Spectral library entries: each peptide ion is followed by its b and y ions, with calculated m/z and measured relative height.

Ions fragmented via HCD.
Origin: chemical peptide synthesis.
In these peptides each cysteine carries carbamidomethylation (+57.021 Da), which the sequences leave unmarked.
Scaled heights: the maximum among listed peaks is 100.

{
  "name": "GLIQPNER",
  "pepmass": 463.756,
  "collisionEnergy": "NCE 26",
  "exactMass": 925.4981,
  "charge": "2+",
  "msms": [[171.113,8,"b2"],[175.119,3,"y1"],[258.132,1,"y4++"],[284.197,11,"b3"],[322.162,1,"y5++"],[378.704,5,"y6++"],[412.255,2,"b4"],[418.204,1,"y3"],[515.257,100,"y4"],[643.316,42,"y5"],[756.400,19,"y6"]]
}

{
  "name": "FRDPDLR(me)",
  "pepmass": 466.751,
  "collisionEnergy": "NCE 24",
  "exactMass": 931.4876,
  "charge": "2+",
  "msms": [[189.135,4,"y1"],[302.219,100,"y2"],[304.177,2,"b2"],[419.204,13,"b3"],[514.298,11,"y4"],[629.325,4,"y5"],[631.283,93,"b5"],[744.367,3,"b6"]]
}

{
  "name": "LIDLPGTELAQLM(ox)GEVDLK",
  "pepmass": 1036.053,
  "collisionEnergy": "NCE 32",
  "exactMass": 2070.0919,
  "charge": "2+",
  "msms": [[147.113,5,"y1"],[227.175,20,"b2"],[260.197,13,"y2"],[342.202,100,"b3"],[375.224,8,"y3"],[455.286,4,"b4"],[474.292,5,"y4"],[603.335,1,"y5"],[660.356,8,"y6"],[807.392,8,"y7"],[808.914,18,"y15++"],[839.451,2,"b8"],[865.456,2,"y16++"],[920.476,7,"y8"],[1048.534,5,"y9"],[1119.571,10,"y10"],[1232.656,5,"y11"],[1361.698,3,"y12"],[1462.746,1,"y13"],[1519.767,3,"y14"],[1616.820,16,"y15"]]
}

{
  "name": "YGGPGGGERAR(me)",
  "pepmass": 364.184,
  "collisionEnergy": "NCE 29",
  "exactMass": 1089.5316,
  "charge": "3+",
  "msms": [[189.135,5,"y1"],[208.640,2,"y3++"],[221.092,7,"b2"],[260.172,1,"y2"],[278.114,1,"b3"],[330.183,3,"y6++"],[358.694,11,"y7++"],[407.220,22,"y8++"],[435.731,28,"y9++"],[464.241,100,"y10++"],[716.380,2,"y7"]]
}

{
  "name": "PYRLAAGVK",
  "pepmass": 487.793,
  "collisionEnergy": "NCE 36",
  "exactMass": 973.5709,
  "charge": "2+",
  "msms": [[147.113,57,"y1"],[246.181,5,"y2"],[261.123,2,"b2"],[301.176,2,"b5++"],[303.203,3,"y3"],[374.240,6,"y4"],[417.224,9,"b3"],[530.309,2,"b4"],[601.346,9,"b5"],[672.383,9,"b6"],[729.404,100,"b7"],[828.473,19,"b8"],[877.525,6,"y8"]]
}

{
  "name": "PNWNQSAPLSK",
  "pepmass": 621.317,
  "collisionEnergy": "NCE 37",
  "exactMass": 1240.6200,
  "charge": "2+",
  "msms": [[147.113,13,"y1"],[212.103,70,"b2"],[234.145,48,"y2"],[347.229,7,"y3"],[398.182,12,"b3"],[444.282,100,"y4"],[512.225,8,"b4"],[515.319,17,"y5"],[602.351,21,"y6"],[640.284,5,"b5"],[727.316,2,"b6"],[730.409,10,"y7"],[798.353,6,"b7"],[844.452,22,"y8"],[1030.532,13,"y9"],[1144.575,8,"y10"]]
}

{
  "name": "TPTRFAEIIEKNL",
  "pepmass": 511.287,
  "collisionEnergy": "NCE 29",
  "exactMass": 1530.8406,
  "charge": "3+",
  "msms": [[132.102,15,"y1"],[199.108,16,"b2"],[228.632,3,"b4++"],[246.145,21,"y2"],[302.166,6,"b5++"],[308.687,29,"y5++"],[337.685,26,"b6++"],[365.229,9,"y6++"],[374.240,44,"y3"],[402.206,64,"b7++"],[456.257,5,"b4"],[458.748,17,"b8++"],[465.269,2,"y8++"],[503.282,80,"y4"],[515.290,3,"b9++"],[579.811,2,"b10++"],[603.325,4,"b5"],[616.366,79,"y5"],[616.854,3,"y10++"],[643.859,3,"b11++"],[667.377,38,"y11++"],[674.362,19,"b6"],[700.880,10,"b12++"],[715.904,41,"y12++"],[729.451,18,"y6"],[803.405,100,"b7"],[858.493,5,"y7"],[916.489,40,"b8"],[929.530,3,"y8"],[1029.573,6,"b9"],[1158.615,7,"b10"]]
}

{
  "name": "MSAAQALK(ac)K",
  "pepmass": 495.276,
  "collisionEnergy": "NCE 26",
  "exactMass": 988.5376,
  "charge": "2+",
  "msms": [[147.113,14,"y1"],[219.080,41,"b2"],[290.117,22,"b3"],[315.203,5,"y5++"],[317.218,22,"y2"],[350.721,5,"y6++"],[361.154,11,"b4"],[386.240,8,"y7++"],[429.756,9,"y8++"],[430.302,17,"y3"],[489.213,5,"b5"],[501.340,43,"y4"],[560.250,4,"b6"],[629.398,44,"y5"],[673.334,1,"b7"],[700.435,58,"y6"],[771.472,97,"y7"],[843.439,4,"b8"],[858.504,100,"y8"]]
}

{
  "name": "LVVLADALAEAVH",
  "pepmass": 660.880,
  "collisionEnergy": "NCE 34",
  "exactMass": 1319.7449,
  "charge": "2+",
  "msms": [[156.077,29,"y1"],[213.160,100,"b2"],[255.145,12,"y2"],[312.228,32,"b3"],[326.182,11,"y3"],[425.312,2,"b4"],[455.225,6,"y4"],[526.262,8,"y5"],[639.346,4,"y6"],[710.383,4,"y7"],[825.410,6,"y8"],[896.447,11,"y9"],[1009.531,7,"y10"],[1108.600,4,"y11"]]
}

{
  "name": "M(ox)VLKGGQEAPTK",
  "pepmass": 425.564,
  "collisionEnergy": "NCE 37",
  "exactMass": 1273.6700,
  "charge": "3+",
  "msms": [[147.113,49,"y1"],[173.110,7,"y3++"],[247.111,8,"b2"],[248.160,35,"y2"],[301.670,1,"b6++"],[345.213,100,"y3"],[360.195,7,"b3"],[365.699,2,"b7++"],[416.250,34,"y4"],[458.248,15,"y9++"],[514.790,3,"y10++"],[545.293,13,"y5"],[602.333,3,"b6"],[673.352,1,"y6"],[730.373,9,"y7"],[787.394,44,"y8"],[915.489,7,"y9"]]
}

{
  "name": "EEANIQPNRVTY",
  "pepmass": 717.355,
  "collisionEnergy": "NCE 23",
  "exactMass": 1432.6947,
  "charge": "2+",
  "msms": [[182.081,4,"y1"],[259.092,7,"b2"],[283.129,18,"y2"],[330.130,4,"b3"],[382.197,2,"y3"],[444.173,11,"b4"],[526.760,4,"b9++"],[538.298,3,"y4"],[557.257,21,"b5"],[576.294,6,"b10++"],[588.312,4,"y10++"],[626.818,16,"b11++"],[652.341,2,"y5"],[685.315,15,"b6"],[749.394,100,"y6"],[877.453,43,"y7"],[990.537,9,"y8"],[1052.512,4,"b9"],[1104.580,7,"y9"],[1151.580,11,"b10"],[1175.617,6,"y10"],[1252.628,1,"b11"]]
}

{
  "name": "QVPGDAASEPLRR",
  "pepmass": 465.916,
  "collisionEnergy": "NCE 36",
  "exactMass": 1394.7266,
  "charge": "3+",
  "msms": [[175.119,36,"y1"],[228.134,7,"b2"],[271.182,19,"y4++"],[331.220,1,"y2"],[379.219,3,"y6++"],[414.738,8,"y7++"],[450.257,62,"y8++"],[507.770,14,"y9++"],[536.281,53,"y10++"],[541.357,12,"y4"],[584.807,100,"y11++"],[634.341,2,"y12++"],[670.399,2,"y5"],[757.432,5,"y6"],[828.469,4,"y7"],[899.506,2,"y8"],[1014.533,2,"y9"],[1071.554,2,"y10"]]
}

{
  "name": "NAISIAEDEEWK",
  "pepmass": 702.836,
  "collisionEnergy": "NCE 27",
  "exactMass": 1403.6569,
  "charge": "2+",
  "msms": [[147.113,4,"y1"],[186.087,48,"b2"],[299.171,59,"b3"],[333.192,9,"y2"],[386.203,11,"b4"],[462.235,3,"y3"],[510.238,1,"y8++"],[570.325,1,"b6"],[591.277,5,"y4"],[610.296,4,"y10++"],[706.304,8,"y5"],[835.347,17,"y6"],[906.384,53,"y7"],[1019.468,22,"y8"],[1106.500,100,"y9"],[1219.584,23,"y10"]]
}

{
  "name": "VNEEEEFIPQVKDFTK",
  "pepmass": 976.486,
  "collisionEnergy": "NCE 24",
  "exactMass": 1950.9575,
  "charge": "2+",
  "msms": [[147.113,3,"y1"],[214.119,4,"b2"],[248.160,4,"y2"],[343.161,5,"b3"],[395.229,5,"y3"],[472.204,5,"b4"],[510.256,5,"y4"],[601.246,5,"b5"],[638.351,8,"y5"],[730.289,8,"b6"],[737.419,3,"y6"],[740.888,2,"y12++"],[805.409,4,"y13++"],[865.478,1,"y7"],[869.930,7,"y14++"],[877.357,17,"b7"],[926.952,6,"y15++"],[962.531,100,"y8"],[990.441,19,"b8"],[1075.615,13,"y9"],[1222.683,9,"y10"],[1314.621,1,"b11"],[1351.726,7,"y11"],[1480.768,5,"y12"],[1557.743,2,"b13"],[1609.811,2,"y13"],[1704.812,1,"b14"]]
}